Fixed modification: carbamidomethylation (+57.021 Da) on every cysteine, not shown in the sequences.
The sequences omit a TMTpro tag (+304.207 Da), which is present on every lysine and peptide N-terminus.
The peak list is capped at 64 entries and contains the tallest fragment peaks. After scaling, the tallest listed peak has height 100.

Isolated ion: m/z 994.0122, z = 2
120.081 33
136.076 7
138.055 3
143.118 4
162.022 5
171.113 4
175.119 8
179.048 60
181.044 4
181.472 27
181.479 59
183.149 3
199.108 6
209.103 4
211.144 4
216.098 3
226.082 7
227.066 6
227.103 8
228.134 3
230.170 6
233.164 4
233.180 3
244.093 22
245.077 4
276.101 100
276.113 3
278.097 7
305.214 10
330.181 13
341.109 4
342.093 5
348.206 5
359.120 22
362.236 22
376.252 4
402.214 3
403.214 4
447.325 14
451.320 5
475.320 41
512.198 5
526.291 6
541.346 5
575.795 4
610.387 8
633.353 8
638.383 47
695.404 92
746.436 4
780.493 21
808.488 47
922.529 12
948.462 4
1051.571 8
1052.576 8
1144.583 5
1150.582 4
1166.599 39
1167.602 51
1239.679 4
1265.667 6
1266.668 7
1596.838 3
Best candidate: GLYGINEDVFLSVPC
Assignment confidence: 99%
Precursor error: +0.3 ppm; Source protein: L-lactate dehydrogenase A chain (Ldha, P06151); Location: 279-293; Peptide ends: one end was not made by the enzyme
Labelled peaks:
- y2, 276.10
- b4, 695.40
- y1, 179.05
- b8 13C, 1167.60
- b3, 638.38
- b5, 808.49
- b2, 475.32
- b8, 1166.60
- F immonium, 120.08
- internal-NE, 244.09
- b1, 362.24
- internal-NED, 359.12
- a5, 780.49
- a2, 447.33
- b6, 922.53
- cleaved tag, 305.21
- a3, 610.39
- b7 13C, 1052.58
- b7, 1051.57
- internal-NE-H2O, 226.08
- Y immonium, 136.08
- b9 13C, 1266.67
- b9, 1265.67
- internal-ED-H2O, 227.07
- internal-ED, 245.08
- internal-NED-H2O, 341.11
- internal-GI-CO, 143.12
- internal-GI, 171.11
- internal-NE-CO, 216.10
- internal-IN, 228.13

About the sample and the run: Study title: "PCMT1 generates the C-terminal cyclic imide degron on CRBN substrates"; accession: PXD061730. The study's record names Homo sapiens and Mus musculus. Sample conditions: run type: fraction series; material: hippocampus; tmt channels: wild type and Crbn knockout mice (4 each); fraction: 10. Enzymatic digestion was performed using trypsin. Acquisition details: instrument Orbitrap Eclipse, fragmentation HCD.